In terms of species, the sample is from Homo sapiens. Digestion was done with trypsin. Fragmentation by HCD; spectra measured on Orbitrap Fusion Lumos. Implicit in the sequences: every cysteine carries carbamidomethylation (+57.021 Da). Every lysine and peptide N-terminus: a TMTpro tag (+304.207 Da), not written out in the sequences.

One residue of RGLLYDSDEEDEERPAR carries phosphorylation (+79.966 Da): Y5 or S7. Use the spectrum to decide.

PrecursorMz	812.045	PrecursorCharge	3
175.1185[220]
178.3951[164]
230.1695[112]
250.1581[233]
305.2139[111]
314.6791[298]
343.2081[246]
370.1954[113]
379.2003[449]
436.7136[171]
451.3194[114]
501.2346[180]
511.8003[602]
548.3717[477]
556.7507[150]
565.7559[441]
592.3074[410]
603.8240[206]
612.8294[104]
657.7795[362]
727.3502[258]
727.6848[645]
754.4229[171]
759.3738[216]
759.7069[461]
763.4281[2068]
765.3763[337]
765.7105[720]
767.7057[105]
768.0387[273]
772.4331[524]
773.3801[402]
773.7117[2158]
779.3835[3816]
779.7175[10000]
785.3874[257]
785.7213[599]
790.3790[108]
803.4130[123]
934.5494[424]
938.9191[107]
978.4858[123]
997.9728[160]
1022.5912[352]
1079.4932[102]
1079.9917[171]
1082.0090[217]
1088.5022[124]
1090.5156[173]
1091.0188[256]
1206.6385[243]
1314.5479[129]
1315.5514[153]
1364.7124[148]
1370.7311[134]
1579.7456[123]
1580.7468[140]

The modified site is S7, giving RGLLYDS(ph)DEEDEERPAR. A fit to b6++ at 511.8003 and b6+ at 1022.5912 is obtained with S7 and not with Y5.

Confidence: very strong
Peak identities: y1+ +R 175.1185 | y3+ +PA 343.2081 | y4++ +R 250.1581 | y5++ +E 314.6791 | y6++ +E 379.2003 | y7++ +D 436.7136 | y8++ +E 501.2346 | y9++ +E 565.7559 | b6+ 1022.5912 | b6++ 511.8003 | y6-H2O++ 370.1954 | y9-H2O++ 556.7507 | y11-H3PO4+ 1314.5479 | y11-H3PO4++ 657.7795 | b8-H3PO4+ 1206.6385 | b8-H3PO4++ 603.8240 | b11-H3PO4+ 1579.7456 | b11-H3PO4++ 790.3790 | p-H3PO4+++ 779.3835 | intact tag 305.2139 | p-H3PO4+++ iso1 779.7175 | y11-H3PO4+ iso1 1315.5514 | b11-H3PO4+ iso1 1580.7468